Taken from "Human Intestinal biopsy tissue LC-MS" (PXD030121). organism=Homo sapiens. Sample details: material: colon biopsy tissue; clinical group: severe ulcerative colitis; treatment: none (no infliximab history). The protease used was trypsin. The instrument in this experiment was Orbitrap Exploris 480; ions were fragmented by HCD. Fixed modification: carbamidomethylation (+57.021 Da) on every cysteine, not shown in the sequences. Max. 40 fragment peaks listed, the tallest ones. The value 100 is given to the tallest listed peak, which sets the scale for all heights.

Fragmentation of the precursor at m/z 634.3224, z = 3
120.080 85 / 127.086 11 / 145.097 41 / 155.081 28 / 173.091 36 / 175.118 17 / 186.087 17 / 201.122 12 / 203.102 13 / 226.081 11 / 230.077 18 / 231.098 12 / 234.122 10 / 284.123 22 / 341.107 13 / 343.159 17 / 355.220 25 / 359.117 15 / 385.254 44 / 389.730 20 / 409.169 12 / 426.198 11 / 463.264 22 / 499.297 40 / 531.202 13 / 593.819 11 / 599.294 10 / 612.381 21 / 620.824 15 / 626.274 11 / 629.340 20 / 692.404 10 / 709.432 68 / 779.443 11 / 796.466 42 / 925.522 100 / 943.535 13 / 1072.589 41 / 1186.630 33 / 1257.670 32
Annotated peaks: no ion series assigned
Possible peptides: unassigned
Neutral mass: 1899.945 Da